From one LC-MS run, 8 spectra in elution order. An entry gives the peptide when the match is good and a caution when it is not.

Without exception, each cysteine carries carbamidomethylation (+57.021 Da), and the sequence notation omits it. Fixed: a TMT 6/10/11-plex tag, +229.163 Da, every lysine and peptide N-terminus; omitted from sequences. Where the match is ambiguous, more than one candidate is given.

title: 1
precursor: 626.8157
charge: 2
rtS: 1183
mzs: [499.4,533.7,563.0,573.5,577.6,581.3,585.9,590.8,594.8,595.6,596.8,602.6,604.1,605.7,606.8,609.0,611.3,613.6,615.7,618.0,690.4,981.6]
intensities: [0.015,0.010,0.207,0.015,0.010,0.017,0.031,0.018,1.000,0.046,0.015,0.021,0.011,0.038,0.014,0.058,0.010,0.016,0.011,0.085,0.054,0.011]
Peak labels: 563.0 is b3, 618.0 is prec-18^2, 690.4 is y6
Match: AM[+15.9949]DISAM[+15.9949]PR, 0.90
Modifications: oxidation on M2 and oxidation on M7
Precursor mass error: +1.1 ppm
Taxon: Homo sapiens
Order not fixed by the main ion series: A1-D3, I4-R9

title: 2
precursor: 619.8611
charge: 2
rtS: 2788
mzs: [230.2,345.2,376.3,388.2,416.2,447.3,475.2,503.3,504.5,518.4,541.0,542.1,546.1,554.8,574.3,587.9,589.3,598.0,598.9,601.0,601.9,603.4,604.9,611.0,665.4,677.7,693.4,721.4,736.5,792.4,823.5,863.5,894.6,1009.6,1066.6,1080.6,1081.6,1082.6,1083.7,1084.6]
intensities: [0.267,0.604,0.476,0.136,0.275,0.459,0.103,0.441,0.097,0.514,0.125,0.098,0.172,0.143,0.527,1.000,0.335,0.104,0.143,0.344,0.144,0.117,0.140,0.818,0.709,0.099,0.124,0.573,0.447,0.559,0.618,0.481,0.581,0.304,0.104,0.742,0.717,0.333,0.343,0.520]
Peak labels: 345.2 is b1, 376.3 is y1, 388.2 is a2, 416.2 is b2, 447.3 is y2, 475.2 is a3, 503.3 is b3, 504.5 is b3 iso1, 518.4 is y3, 574.3 is b4, 611.0 is prec-18^2, 665.4 is y4, 693.4 is a5, 721.4 is b5, 736.5 is y5, 792.4 is b6, 823.5 is y6, 863.5 is b7, 894.6 is y7
Match: DASAFAAK, 0.99
Modifications: only the fixed ones
Precursor mass error: +0.3 ppm
Taxon: Homo sapiens
Order not fixed by the main ion series: none

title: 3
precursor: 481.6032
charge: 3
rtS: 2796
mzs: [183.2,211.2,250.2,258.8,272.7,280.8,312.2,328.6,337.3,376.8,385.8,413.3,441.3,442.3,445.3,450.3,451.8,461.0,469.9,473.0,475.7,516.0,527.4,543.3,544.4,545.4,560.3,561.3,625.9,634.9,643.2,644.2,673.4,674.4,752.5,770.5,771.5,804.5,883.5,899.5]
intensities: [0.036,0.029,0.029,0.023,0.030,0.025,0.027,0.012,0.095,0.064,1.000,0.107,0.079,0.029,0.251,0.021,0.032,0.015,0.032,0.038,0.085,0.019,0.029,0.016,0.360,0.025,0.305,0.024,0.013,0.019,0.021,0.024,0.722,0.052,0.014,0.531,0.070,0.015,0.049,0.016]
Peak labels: 280.8 is y4^2, 312.2 is y2, 337.3 is y5^2, 385.8 is y6^2 or b5^2, 413.3 is y3, 441.3 is y7-18^2, 445.3 is b2, 450.3 is y7^2, 475.7 is prec-18^3, 527.4 is b3-17, 544.4 is b3, 545.4 is b3 iso1, 560.3 is y4, 561.3 is y4 iso1, 673.4 is y5 or b4, 770.5 is y6 or b5, 883.5 is b6, 899.5 is y7
Match: SQVEPLFTHR, 0.99
Modifications: only the fixed ones
Precursor mass error: -0.2 ppm
Taxon: Homo sapiens
Order not fixed by the main ion series: S1-Q2, E4-P5, H9-R10

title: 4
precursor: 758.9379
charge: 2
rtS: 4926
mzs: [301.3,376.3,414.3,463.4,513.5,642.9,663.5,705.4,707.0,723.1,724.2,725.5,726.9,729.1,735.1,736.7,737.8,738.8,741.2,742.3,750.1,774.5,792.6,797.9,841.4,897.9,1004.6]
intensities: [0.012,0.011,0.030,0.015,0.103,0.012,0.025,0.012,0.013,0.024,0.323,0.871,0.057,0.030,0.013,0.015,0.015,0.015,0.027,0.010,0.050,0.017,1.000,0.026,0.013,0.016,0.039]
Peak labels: 301.3 is b1, 414.3 is b2, 513.5 is b3, 725.5 is b5, 750.1 is prec-18^2, 792.6 is y8, 1004.6 is y10
Match: ALVPDPPGPPTAR, 0.90
Modifications: only the fixed ones
Precursor mass error: +0.0 ppm
Taxon: Homo sapiens
Order not fixed by the main ion series: P4-D5, P6-R13

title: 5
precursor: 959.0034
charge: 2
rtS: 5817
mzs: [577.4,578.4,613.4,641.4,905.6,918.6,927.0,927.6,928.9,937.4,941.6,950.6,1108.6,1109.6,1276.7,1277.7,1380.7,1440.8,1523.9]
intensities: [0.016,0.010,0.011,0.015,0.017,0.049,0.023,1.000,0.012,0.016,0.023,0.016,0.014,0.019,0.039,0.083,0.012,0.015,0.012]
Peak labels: 613.4 is a3, 641.4 is b3, 1276.7 is y12
Match: TM[+15.9949]YPAPVTSSVYLSR, 0.60

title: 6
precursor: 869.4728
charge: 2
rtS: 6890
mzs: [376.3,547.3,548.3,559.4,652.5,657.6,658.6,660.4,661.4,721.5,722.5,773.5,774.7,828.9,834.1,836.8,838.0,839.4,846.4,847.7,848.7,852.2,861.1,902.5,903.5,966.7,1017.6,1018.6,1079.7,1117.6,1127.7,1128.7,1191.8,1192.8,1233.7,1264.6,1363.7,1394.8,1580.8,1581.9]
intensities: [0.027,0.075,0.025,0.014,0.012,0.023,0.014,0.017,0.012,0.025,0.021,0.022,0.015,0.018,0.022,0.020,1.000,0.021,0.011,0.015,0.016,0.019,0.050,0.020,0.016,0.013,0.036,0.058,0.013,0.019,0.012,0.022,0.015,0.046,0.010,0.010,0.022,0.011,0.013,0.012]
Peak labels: 376.3 is y1, 547.3 is b3, 548.3 is b3 iso1, 660.4 is b4, 721.5 is y4, 773.5 is b5, 902.5 is b6, 1017.6 is b7
Match: DSDIIEDVM[+15.9949]VK, 0.90
Modifications: oxidation on M9
Precursor mass error: +2.2 ppm
Taxon: Homo sapiens
Order not fixed by the main ion series: D1-D3, V8-V10

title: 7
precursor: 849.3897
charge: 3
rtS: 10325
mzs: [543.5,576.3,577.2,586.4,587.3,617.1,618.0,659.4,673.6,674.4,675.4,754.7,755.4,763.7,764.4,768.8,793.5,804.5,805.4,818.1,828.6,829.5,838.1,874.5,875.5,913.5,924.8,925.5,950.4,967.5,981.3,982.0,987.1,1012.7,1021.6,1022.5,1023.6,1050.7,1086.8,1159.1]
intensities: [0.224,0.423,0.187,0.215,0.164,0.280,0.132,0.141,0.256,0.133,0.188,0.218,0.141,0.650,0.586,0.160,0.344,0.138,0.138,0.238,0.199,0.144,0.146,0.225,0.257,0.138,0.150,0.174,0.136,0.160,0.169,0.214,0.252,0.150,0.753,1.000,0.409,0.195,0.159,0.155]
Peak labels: 576.3 is y6, 577.2 is y6 iso1, 675.4 is y7, 763.7 is y15^2, 804.5 is y8, 874.5 is b5, 950.4 is y9-17, 967.5 is y9, 1021.6 is b6
Match: YGNYFFPGTGDMYEVGAESGR, 0.90
Modifications: only the fixed ones
Precursor mass error: +2.0 ppm
Taxon: Homo sapiens
Order not fixed by the main ion series: Y1-F5, P7-M12, G16-R21

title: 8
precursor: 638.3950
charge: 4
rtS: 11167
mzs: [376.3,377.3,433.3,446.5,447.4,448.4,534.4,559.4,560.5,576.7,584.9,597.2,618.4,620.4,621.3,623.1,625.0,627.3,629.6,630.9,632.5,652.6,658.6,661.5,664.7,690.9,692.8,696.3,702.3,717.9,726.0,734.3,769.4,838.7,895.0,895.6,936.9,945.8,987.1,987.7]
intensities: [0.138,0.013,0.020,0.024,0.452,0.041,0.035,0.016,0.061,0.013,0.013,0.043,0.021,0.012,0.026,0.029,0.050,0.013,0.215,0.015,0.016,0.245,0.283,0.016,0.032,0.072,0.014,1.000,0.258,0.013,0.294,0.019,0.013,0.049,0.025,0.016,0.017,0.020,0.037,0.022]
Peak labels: 376.3 is y1, 377.3 is y1 iso1, 447.4 is y2, 448.4 is y2 iso1, 560.5 is y3, 658.6 is b17-18^3, 696.3 is b18-18^3, 702.3 is b18^3, 726.0 is b19^3, 838.7 is b14^2, 895.0 is b15^2, 945.8 is b16^2, 987.1 is b17-18^2
Match: HALSLIATARPPAFITTIAK, 0.90
Modifications: only the fixed ones
Precursor mass error: +1.8 ppm
Taxon: Homo sapiens
Order not fixed by the main ion series: H1-F14

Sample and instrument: Species sampled: Homo sapiens. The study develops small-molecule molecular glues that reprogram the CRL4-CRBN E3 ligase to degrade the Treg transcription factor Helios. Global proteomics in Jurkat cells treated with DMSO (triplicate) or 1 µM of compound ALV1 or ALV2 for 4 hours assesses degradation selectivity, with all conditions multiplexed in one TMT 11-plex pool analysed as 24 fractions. Sample conditions: run type: fraction series; strain: Jurkat; material: cells; health: T-cell acute lymphoblastic leukemia cell line; time: 4 hours; tmt channels: vehicle (DMSO) x3, ALV1 1 µM, ALV2 1 µM; fraction: 24. Protease used: trypsin. Instrument: Orbitrap Fusion Lumos (fragmentation by CID). Fragments were measured at unit resolution, so match them within 0.5 m/z.